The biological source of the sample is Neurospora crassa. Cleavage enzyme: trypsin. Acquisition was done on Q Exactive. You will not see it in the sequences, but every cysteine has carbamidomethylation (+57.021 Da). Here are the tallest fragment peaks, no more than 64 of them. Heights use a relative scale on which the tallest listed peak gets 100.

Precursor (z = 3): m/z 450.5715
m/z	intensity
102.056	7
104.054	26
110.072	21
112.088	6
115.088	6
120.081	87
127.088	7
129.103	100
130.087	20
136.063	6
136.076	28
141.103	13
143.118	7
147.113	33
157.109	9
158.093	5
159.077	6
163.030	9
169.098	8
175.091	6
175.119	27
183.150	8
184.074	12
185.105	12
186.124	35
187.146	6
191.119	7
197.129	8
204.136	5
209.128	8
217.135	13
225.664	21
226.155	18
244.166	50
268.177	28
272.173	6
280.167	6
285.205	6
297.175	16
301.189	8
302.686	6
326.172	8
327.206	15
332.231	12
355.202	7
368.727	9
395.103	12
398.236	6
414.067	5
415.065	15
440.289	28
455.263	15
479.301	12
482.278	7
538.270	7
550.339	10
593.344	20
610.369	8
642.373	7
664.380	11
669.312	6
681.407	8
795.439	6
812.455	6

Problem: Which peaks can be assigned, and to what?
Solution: imm M 104.054, imm R-NH3 112.088, y1-H2O 129.103, y1-NH3 130.087, y1 147.113, y2-H2O 226.155, y2 244.166, b2-NH3 268.177, b2 285.205, b5-NH3^2 297.175, int. PLD 326.172, y3-H3PO4 327.206, y4-H3PO4 440.289, int. RPLD 482.278, y4 538.270, b5-NH3 593.344, b5 610.369, y6-H3PO4 642.373, b6-NH3 664.380, y5 669.312, b6 681.407, b7 812.455

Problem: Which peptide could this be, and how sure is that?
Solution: KRPLDAMLT[Phospho]PK - firm